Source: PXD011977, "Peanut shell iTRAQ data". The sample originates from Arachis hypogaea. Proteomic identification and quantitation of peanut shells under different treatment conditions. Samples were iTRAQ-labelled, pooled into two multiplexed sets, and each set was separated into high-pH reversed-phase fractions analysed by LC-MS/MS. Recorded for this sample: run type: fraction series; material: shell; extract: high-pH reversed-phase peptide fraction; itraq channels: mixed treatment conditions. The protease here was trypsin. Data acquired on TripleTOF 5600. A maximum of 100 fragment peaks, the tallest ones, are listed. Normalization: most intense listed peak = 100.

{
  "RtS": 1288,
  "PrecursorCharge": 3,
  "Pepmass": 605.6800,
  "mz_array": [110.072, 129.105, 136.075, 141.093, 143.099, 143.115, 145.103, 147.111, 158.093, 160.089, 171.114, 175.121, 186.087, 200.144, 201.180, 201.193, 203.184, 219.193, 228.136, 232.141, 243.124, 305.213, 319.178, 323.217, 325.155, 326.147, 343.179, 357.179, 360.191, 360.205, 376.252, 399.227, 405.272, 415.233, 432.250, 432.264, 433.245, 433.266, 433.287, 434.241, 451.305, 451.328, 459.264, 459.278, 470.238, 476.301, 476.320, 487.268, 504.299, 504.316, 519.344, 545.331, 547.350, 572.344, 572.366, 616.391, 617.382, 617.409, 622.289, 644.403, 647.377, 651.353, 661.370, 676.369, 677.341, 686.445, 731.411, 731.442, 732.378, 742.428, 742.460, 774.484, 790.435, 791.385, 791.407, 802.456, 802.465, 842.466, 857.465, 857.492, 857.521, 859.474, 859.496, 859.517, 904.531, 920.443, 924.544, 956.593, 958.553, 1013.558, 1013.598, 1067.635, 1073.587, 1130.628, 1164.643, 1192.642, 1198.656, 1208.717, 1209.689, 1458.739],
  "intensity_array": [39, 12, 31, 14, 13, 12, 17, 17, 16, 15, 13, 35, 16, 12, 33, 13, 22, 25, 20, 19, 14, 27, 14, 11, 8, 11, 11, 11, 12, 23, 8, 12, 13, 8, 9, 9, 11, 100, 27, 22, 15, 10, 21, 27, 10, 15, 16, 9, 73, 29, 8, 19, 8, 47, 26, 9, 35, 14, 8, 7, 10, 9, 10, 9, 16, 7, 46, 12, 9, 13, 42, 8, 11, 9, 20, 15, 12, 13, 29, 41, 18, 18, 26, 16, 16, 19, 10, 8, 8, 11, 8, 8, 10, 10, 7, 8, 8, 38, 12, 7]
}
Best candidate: (+304.21)-QAINAGVDGIIVQGR - near certain
Modifications: an iTRAQ 8-plex tag on the N-terminus
Calculated mass: 1814.0317 Da
Precursor mass error: -7.4 ppm
Explained intensity: 36%
Backbone bonds with an ion: 14 of 14
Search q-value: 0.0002
Order taken from the database: none
Interpreted peaks: {"y1-NH3": 158.093, "y1": 175.121, "internal-AGV": 228.136, "y2": 232.141, "whole tag": 305.213, "y3-NH3": 343.179, "y3": 360.205, "internal-DGII": 399.227, "a1": 405.272, "b1": 433.266, "y4": 459.264, "a2": 476.320, "b2": 504.316, "y5": 572.344, "b3": 617.382, "y13-H2O++": 647.377, "b4": 731.442, "y7": 742.460, "a5": 774.484, "b5": 802.465, "b6-NH3": 842.466, "y8": 857.492, "b6": 859.496, "b7": 958.553, "y10": 1013.558, "b8": 1073.587, "b9": 1130.628, "y12": 1198.656}